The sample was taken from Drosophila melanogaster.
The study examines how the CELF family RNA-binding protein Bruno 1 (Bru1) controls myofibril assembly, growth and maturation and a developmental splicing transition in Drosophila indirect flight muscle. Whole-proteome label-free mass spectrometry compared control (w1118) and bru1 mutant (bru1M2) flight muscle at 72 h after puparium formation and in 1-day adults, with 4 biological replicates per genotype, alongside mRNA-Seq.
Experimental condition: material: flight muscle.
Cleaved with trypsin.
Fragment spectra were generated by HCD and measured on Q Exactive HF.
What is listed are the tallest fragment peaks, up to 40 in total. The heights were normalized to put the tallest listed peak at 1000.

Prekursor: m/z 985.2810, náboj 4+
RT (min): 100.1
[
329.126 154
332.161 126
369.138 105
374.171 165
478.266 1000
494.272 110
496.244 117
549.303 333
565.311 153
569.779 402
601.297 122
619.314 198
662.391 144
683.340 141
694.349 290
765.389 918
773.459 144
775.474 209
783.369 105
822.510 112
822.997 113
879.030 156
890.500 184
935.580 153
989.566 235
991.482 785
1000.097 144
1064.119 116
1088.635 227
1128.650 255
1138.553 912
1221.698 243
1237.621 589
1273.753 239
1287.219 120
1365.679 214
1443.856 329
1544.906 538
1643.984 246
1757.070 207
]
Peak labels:
m/z 478.266: y4
m/z 549.303: y5
m/z 662.391: y6
m/z 775.474: y7
m/z 890.500: y8
m/z 989.566: y9
m/z 1088.635: y10
m/z 1273.753: y11
m/z 1443.856: y13
m/z 1544.906: y14
m/z 1643.984: y15
m/z 1757.070: y16
m/z 879.030: y16++
m/z 935.580: y17++
m/z 1000.097: y18++
m/z 1064.119: y19++
m/z 1128.650: y20++
m/z 1221.698: y22++
m/z 1287.219: y23++
m/z 494.272: b5
m/z 565.311: b6
m/z 694.349: b7
m/z 765.389: b8
m/z 991.482: b10
m/z 496.244: b10++
m/z 1138.553: b11
m/z 569.779: b11++
m/z 1237.621: b12
m/z 619.314: b12++
m/z 1365.679: b13
m/z 683.340: b13++
m/z 783.369: b15-H2O++
m/z 332.161: internal APY
m/z 374.171: internal PEF
m/z 601.297: internal PEFVQ
Call: TAAIHAEAPEFVQMSVEQEILVTGIK[Carbamidomethyl]VVDLLAPYAK
Probability: 90%
PTMs: carbamidomethylation on K26 | Elemental formula: C179H289N43O54S | Monoisotopic mass: 3937.0911 Da | Explained intensity: 94% | Bond coverage: 25 of 35 | Protein's organism: Drosophila melanogaster